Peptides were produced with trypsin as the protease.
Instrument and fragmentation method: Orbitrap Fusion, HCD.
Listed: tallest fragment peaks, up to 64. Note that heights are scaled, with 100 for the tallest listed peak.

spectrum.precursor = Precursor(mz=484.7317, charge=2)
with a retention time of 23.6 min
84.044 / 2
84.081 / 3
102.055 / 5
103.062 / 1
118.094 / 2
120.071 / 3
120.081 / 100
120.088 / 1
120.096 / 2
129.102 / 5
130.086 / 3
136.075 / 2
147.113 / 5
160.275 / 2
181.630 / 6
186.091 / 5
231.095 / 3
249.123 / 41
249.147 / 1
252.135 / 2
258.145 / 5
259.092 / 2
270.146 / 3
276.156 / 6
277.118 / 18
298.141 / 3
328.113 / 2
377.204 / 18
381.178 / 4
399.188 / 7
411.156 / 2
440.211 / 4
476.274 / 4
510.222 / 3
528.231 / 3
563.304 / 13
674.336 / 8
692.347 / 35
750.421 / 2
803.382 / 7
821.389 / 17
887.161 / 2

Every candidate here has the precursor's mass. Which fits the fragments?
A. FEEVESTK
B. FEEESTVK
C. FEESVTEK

Answer C: FEESVTEK.

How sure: near certain, 99%
Peak labels: 84.044 = immonium E-H2O | 84.081 = immonium K-NH3 | 102.055 = immonium E | 120.081 = immonium F | 129.102 = y1-H2O | 130.086 = y1-NH3 | 147.113 = y1 | 231.095 = TE internal | 249.123 = a2 | 258.145 = y2-H2O | 259.092 = EE internal | 276.156 = y2 | 277.118 = b2 | 377.204 = y3 | 476.274 = y4 | 563.304 = y5 | 674.336 = y6-H2O | 692.347 = y6 | 803.382 = y7-H2O | 821.389 = y7